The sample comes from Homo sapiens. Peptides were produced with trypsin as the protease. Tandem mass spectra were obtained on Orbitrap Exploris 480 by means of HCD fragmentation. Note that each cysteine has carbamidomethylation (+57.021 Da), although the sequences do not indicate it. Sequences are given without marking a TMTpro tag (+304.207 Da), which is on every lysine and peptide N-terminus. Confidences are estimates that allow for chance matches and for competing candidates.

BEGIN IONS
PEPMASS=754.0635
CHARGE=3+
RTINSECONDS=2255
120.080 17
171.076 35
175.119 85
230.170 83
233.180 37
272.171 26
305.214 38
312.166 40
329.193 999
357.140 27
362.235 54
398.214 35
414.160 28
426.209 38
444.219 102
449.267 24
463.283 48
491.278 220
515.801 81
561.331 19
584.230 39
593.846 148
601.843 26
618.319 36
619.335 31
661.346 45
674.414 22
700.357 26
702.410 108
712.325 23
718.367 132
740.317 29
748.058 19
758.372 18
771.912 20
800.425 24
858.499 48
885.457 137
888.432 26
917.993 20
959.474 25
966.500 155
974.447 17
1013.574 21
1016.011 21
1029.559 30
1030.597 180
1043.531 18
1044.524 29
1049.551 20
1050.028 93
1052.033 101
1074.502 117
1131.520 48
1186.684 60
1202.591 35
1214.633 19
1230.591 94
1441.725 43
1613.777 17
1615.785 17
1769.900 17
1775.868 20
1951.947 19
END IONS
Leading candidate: GEP(ox)GGP(ox)GADGVPGKDGPR, medium, 75%
Peaks accounted for: [(171.076, "int(P(ox)G)"), (175.119, "y1"), (272.171, "y2"), (305.214, "intact tag"), (312.166, "y3-NH3"), (329.193, "y3"), (357.140, "int(EP(ox)GG)"), (362.235, "b1"), (414.160, "int(P(ox)GADG)"), (426.209, "y4-H2O"), (444.219, "y4"), (463.283, "a2"), (491.278, "b2"), (515.801, "y7++"), (593.846, "y9++"), (661.346, "b4"), (700.357, "b5-H2O"), (702.410, "int(PGKD)"), (718.367, "b5"), (748.058, "precursor-H2O+++"), (771.912, "y13++"), (800.425, "y14++"), (885.457, "y16++"), (888.432, "b7"), (959.474, "b8"), (966.500, "b15++"), (1013.574, "y7-NH3"), (1030.597, "y7"), (1043.531, "b17++"), (1074.502, "b9"), (1131.520, "b10"), (1186.684, "y9"), (1202.591, "a11"), (1230.591, "b11"), (1769.900, "y16")]